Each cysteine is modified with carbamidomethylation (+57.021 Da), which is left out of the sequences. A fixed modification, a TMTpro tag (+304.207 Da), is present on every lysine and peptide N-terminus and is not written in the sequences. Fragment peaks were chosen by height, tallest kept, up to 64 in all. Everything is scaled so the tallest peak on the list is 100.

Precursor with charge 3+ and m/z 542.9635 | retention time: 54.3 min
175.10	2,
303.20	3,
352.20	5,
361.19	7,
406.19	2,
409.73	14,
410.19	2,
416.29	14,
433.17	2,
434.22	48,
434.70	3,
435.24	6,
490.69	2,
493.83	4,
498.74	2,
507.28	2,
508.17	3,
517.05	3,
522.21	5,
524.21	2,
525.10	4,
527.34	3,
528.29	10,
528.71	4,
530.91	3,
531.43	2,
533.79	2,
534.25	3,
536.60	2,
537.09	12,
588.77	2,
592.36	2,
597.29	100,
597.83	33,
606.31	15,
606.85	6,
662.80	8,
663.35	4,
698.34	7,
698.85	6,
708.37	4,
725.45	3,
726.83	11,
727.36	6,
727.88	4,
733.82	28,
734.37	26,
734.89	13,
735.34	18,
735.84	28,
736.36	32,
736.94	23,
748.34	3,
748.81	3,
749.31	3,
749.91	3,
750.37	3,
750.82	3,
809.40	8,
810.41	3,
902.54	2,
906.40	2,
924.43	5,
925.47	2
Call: ELRDTYEIAGR 99%
Formula: C64[13C]7H116N18[15N]2O23
Precursor mass error: -0.7 ppm
Matched intensity: 42%
Bond coverage: 7 of 10
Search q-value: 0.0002
Order not fixed by the main ion series: L2-R3, Y6-E7, A9-G10
Marked peaks:
- y1, 175.10
- y3, 303.20
- y4, 416.29
- y6, 708.37
- y7, 809.40
- y8, 924.43
- y10++, 597.29
- b1, 434.22
- b4++, 409.73
- b7++, 606.31
- b10++, 726.83
- y5-NH3, 528.29
- p-H2O+++, 537.09
- y7 M+1, 810.41
- y8 M+1, 925.47

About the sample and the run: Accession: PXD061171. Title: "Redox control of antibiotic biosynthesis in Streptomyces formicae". Taxon: Streptomyces formicae. Recorded for this sample: material: whole-cell biomass; medium: SFM agar; time: 5 days growth. The peptides result from digestion with trypsin. Mass spectrometer Orbitrap Eclipse, fragmentation CID. Fragments were measured at unit resolution, so match them within 0.5 m/z.